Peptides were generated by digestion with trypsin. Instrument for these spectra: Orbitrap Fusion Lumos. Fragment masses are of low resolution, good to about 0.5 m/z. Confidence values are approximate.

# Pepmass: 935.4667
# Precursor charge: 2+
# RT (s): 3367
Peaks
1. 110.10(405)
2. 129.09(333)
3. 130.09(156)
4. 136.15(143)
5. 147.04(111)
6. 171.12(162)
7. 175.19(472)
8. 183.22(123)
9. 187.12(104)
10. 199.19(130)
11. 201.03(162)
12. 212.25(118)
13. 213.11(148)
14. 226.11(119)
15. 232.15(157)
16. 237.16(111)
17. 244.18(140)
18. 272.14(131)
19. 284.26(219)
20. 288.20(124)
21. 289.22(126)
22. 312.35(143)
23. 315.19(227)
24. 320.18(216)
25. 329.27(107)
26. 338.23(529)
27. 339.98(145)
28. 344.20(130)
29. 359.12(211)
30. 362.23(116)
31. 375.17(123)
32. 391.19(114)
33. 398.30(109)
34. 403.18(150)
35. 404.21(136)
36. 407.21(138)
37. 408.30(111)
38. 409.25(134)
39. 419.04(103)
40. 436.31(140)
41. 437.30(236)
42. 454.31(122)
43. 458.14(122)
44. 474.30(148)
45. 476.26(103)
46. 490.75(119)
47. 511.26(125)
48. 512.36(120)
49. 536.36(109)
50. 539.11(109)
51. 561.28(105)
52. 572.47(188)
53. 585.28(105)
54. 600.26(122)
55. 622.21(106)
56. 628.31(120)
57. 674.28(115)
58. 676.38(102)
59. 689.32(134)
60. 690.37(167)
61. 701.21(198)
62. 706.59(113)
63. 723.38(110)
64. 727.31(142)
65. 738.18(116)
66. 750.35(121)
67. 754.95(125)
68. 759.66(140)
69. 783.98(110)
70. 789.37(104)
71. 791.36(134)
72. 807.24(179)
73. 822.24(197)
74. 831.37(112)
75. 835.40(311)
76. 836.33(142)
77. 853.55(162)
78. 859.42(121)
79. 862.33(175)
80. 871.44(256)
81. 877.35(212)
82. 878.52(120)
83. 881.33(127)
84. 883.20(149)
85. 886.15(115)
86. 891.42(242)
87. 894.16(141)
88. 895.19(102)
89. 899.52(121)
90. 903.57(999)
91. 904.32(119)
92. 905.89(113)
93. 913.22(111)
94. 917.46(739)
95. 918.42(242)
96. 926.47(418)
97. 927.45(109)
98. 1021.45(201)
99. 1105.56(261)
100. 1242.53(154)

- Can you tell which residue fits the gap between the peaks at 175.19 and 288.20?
  A residue mass of 113.08, that of leucine or isoleucine (L/I), matches the observed gap of 113.01.

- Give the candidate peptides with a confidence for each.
  M(+15.99)TIEHHGQEVSFIGLR
Estimated confidence: 99%
Other contenders: none

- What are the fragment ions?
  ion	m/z
y1	175.19
y2	288.20
y4	458.14
y7	791.36
y10	1105.56
y11	1242.53
b3	362.23
b5	628.31
b7	822.24
b3-H2O	344.20
a5	600.26
precursor-H2O 2+	926.47
imm. H	110.10

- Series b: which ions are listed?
  b3, b5 and b7.

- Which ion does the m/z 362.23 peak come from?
  The ion b3 accounts for m/z 362.23: the first 3 residues (MTI), charge 1+.

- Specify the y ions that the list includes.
  y1, y2, y4, y7, y10 and y11.